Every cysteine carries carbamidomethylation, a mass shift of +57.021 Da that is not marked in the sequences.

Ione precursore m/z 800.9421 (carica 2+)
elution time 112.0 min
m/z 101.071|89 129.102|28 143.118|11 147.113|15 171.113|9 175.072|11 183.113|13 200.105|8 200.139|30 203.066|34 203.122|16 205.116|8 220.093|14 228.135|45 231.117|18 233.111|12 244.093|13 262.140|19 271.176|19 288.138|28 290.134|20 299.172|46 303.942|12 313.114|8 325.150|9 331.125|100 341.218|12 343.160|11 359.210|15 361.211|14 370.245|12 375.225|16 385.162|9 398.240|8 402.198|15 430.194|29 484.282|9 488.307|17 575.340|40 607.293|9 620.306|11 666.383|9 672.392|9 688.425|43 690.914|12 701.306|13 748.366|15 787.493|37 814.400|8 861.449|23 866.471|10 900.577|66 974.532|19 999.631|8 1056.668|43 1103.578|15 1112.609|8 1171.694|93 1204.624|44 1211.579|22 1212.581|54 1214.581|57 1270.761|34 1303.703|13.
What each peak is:
| m/z | ion |
|---|---|
| 147.11 | y1 |
| 262.14 | y2 |
| 375.23 | y3 |
| 488.31 | y4 |
| 1171.69 | y10 |
| 430.19 | b5 |
| 129.10 | y1-H2O |
| 183.11 | b2-H2O |
| 402.20 | a5 |
Best candidate: TVGGDLVEKVDLIDK
Chance of being right: 0.90
PTMs: none
Calculated monoisotopic mass: 1599.8720 Da
Precursor mass error: -1.4 ppm
Intensity explained: 16%
Taxon: Mus musculus
Precursor neutral mass: 1599.870 Da

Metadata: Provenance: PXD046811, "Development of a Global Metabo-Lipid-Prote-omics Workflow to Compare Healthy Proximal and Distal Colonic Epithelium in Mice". Sample from Mus musculus. Recorded for this sample: genotype: wild type; health: healthy. Protein cleavage by trypsin. MS/MS on Q Exactive HF-X, fragmentation by HCD.